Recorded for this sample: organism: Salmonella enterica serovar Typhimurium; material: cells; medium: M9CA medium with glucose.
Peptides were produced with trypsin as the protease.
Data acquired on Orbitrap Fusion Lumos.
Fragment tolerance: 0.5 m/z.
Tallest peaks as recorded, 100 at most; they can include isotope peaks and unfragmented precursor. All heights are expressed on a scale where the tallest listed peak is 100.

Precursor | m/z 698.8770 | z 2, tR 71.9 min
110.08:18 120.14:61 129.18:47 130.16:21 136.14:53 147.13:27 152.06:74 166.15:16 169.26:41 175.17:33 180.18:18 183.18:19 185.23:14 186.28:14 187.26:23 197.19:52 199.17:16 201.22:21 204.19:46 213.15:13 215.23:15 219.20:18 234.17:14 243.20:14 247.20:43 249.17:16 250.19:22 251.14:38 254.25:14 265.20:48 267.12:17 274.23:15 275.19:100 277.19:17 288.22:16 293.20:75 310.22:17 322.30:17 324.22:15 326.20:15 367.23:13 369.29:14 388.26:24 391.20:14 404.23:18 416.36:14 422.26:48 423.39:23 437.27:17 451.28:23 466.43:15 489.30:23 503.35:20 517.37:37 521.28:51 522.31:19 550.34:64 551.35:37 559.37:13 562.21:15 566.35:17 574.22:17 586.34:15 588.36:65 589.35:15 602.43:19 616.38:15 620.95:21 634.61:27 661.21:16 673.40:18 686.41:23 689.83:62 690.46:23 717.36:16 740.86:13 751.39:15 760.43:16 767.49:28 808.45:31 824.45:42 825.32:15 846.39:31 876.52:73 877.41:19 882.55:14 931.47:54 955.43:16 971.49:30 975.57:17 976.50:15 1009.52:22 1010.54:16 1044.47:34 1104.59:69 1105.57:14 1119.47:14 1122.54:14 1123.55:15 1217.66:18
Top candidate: (ac)-HIEVPVEYIAGK (80%) / another sequence or form (20%)
Measured neutral mass: 1395.739 Da
Peak assignments:
y1: 147.13
y2: 204.19
y3: 275.19
y4: 388.26
y5: 551.35
y8: 876.52
y9: 975.57
y10: 1104.59
y11: 1217.66
b1: 180.18
b2: 293.20
b3: 422.26
b4: 521.28
b6: 717.36
b7: 846.39
b8: 1009.52
b9: 1122.54
y1-H2O: 129.18
b3-H2O: 404.23
b4-H2O: 503.35
a1: 152.06
a2: 265.20
prec-H2O++: 689.83
Imm-H: 110.08
Imm-Y: 136.14
b4 isotope: 522.31
y8 isotope: 877.41
b8 isotope: 1010.54
y10 isotope: 1105.57